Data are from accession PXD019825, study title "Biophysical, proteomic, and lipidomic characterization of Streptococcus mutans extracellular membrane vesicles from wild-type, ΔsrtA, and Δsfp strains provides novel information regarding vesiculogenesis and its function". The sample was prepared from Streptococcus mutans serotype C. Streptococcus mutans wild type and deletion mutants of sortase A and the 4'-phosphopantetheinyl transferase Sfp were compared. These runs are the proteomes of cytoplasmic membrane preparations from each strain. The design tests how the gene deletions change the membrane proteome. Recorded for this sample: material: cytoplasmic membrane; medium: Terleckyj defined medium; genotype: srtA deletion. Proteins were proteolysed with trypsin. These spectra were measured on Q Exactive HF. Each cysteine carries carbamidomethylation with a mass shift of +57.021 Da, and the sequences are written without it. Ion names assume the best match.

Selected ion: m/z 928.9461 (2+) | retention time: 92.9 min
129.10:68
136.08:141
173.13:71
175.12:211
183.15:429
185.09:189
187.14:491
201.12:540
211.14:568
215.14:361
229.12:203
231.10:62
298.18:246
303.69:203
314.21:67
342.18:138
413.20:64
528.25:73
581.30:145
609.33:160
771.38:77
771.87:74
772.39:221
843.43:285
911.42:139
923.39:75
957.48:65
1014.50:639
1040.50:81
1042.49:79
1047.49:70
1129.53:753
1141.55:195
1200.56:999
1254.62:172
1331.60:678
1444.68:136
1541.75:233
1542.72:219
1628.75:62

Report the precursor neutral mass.
With 1.00728 as the proton mass, (m/z − 1.00728) × 2 = 1855.878 Da.

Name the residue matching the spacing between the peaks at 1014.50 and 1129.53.
The gap is 115.03, which matches asparagine (N) with deamidation, residue mass 115.03.

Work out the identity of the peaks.
y(1) 175.12; y(5) 609.33; y(6) 772.39; y(7) 843.43; y(8) 957.48; y(9) 1014.50; y(10) 1129.53; y(11) 1200.56; y(12) 1331.60; y(13) 1444.68; y(14) 1541.75; y(14)^2 771.38; b(2) 229.12; b(4) 413.20; a(2) 201.12; internal PL-CO 183.15; internal SP 185.09; internal PL 211.14; internal ISP 298.18; internal PLM 342.18; internal PLMAN[+0.9840] 528.25; imm Y 136.08

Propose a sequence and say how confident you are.
DISPLMAN[+0.9840]GNAYSYAIR
Match probability: 99%
Not ruled out: nothing close

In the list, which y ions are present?
y1, y5, y6, y7, y8, y9, y10, y11, y12, y13 and y14.

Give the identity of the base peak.
Identity of m/z 1200.56: y(11) - the last 11 residues (ANGNAYSYAIR), charge 1+.

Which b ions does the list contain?
b2 and b4.